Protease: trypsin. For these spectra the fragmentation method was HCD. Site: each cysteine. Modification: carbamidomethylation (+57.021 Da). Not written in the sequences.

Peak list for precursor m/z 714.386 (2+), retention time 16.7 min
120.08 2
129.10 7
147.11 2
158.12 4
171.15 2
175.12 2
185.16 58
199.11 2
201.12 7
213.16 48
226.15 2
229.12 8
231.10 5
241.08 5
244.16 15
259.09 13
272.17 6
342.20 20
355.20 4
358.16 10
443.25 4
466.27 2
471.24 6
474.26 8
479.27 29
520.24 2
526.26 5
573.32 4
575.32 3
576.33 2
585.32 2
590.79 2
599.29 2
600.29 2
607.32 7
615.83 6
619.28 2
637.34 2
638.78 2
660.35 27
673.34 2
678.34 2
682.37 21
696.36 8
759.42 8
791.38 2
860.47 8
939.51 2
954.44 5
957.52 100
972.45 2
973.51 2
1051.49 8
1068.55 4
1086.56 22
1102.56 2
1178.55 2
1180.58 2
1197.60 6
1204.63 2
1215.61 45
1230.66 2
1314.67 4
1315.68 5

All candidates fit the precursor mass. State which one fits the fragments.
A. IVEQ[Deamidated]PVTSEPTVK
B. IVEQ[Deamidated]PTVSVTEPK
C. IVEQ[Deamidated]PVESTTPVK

B

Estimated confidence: very strong, 99%
Peak assignments: 147.11: y_1 | 244.16: y_2 | 474.26: y_4 | 573.32: y_5 | 660.35: y_6 | 759.42: y_7 | 860.47: y_8 | 957.52: y_9 | 479.27: y_9^2 | 1086.56: y_10 | 1215.61: y_11 | 1314.67: y_12 | 213.16: b_2 | 342.20: b_3 | 471.24: b_4 | 129.10: y_1-H2O | 226.15: y_2-H2O | 355.20: y_3-H2O | 939.51: y_9-H2O | 1068.55: y_10-H2O | 1197.60: y_11-H2O | 185.16: a_2 | 443.25: a_4 | 199.11: PT internal | 201.12: TV internal | 229.12: VE internal | 231.10: TE internal | 241.08: EQ[Deamidated]-H2O internal | 259.09: EQ[Deamidated] internal | 358.16: VEQ[Deamidated] internal | 585.32: PTVSVT internal | 1315.68: y_12 iso1